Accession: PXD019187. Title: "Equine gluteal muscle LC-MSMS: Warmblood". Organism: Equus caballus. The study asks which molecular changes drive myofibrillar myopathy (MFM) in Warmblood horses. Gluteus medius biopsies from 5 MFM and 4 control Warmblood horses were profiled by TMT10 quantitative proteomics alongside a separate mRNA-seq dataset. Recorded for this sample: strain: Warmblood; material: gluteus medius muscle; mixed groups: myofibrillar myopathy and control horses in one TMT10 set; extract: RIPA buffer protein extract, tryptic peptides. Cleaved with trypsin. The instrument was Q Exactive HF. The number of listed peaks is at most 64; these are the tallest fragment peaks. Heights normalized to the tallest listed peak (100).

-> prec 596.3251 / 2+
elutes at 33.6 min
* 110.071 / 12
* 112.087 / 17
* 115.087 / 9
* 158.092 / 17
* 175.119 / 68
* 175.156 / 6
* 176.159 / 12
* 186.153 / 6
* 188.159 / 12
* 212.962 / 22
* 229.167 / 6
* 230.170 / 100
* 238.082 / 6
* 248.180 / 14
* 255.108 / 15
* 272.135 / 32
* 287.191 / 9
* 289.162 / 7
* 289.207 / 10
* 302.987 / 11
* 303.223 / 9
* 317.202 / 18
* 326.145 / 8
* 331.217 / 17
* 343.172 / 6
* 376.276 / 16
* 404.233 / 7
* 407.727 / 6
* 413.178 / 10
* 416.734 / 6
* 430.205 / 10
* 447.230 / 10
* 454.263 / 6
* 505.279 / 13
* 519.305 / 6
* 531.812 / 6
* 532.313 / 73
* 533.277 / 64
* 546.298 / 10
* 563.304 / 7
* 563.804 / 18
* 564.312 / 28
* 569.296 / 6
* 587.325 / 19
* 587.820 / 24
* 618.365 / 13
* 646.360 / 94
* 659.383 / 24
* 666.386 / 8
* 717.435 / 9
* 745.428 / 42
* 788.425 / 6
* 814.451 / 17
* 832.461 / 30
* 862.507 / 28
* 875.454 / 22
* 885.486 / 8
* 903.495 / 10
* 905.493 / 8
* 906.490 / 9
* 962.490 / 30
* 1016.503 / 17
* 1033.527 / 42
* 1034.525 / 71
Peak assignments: {"175.119": "y1+", "289.162": "y2+", "447.230": "y4+", "546.298": "y5+", "659.383": "y6+", "788.425": "y7+", "875.454": "y8+", "317.202": "b1+", "404.233": "b2+", "533.277": "b3+", "646.360": "b4+", "745.428": "b5+", "832.461": "b6+", "903.495": "b7+", "158.092": "y1-NH3+", "272.135": "y2-NH3+", "343.172": "y3-NH3+", "430.205": "y4-NH3+", "814.451": "b6-H2O+", "885.486": "b7-H2O+", "289.207": "a1+", "505.279": "a3+", "618.365": "a4+", "717.435": "a5+", "587.325": "precursor-H2O++", "587.820": "precursor-NH3++", "112.087": "immonium R-NH3", "230.170": "tag ion"}
Candidate: [TMT6plex]-SSELVSANR
Match probability: 99%
Elemental formula: C46[13C]4H87N14[15N]O18 | Share of listed intensity explained: 55% | Bonds covered: 8 of 8 | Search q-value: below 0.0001 | Observed mass: 1190.636 Da | Residues whose order the peaks leave open: none